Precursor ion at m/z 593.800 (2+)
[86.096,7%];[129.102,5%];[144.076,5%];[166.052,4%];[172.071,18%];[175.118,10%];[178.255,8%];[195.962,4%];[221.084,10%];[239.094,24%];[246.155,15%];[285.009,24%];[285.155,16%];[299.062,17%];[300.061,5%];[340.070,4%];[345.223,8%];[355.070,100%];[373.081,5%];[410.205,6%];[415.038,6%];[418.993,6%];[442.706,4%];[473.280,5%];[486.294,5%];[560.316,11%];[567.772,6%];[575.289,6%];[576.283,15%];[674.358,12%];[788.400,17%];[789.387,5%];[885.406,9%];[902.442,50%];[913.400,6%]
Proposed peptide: NGLNNNSQVAR
Confidence in the match: 99%
Lower-ranked matches: none
Modifications: none; Backbone bonds with an ion: 9 of 10; Residues whose order the peaks leave open: N1-G2
Peaks accounted for: immonium L/I 86.096, a2+ 144.076, b2+ 172.071, y1+ 175.118, y2+ 246.155, b3+ 285.155, y3+ 345.223, y4+ 473.280, y5+ 560.316, y6+ 674.358, y7+ 788.400, y8-NH3+ 885.406, y8+ 902.442

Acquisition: Sample details: organism: Saccharomyces cerevisiae. The protease here was trypsin. Fragmentation by HCD.